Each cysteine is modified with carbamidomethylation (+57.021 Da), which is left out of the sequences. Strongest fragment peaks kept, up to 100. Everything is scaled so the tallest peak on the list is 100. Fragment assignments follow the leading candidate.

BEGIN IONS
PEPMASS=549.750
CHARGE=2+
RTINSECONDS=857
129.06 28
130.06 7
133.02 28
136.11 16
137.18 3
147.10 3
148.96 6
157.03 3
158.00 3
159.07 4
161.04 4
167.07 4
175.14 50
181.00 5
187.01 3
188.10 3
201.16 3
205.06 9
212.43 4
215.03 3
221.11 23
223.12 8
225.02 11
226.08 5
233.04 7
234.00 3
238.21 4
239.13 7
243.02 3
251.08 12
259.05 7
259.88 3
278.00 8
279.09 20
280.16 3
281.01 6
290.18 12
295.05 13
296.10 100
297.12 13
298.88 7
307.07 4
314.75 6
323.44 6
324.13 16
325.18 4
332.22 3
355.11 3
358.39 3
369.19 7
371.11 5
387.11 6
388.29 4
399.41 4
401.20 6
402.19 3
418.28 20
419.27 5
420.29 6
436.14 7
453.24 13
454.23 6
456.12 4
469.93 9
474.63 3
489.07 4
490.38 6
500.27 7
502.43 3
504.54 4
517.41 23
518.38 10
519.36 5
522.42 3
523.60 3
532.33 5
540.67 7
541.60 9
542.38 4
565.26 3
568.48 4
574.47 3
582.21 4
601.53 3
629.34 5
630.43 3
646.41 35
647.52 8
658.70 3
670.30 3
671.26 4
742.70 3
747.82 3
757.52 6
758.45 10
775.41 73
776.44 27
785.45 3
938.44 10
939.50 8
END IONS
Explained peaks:
ion	m/z
y1	175.14
y2	290.18
y3	453.24
y4	582.21
b4	517.41
b5	646.41
y4-NH3	565.26
b3-NH3	371.11
b4-NH3	500.27
b5-NH3	629.34
Y immonium	136.11
b4 13C	518.38
b5 13C	647.52
Proposed sequence: KMQEEYDR - confident
Modified residues: none | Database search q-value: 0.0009 | Order taken from the database: K1-E4

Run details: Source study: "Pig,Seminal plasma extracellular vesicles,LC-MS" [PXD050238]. Species: Sus scrofa domesticus. Sample details: strain: Yorkshire; material: seminal plasma extracellular vesicles; extract: ultracentrifugation-isolated vesicles, urea lysis, FASP trypsin digest. The digest was prepared with trypsin. Acquisition details: instrument Orbitrap Fusion, fragmentation HCD. Fragment m/z values are accurate only to about 0.5.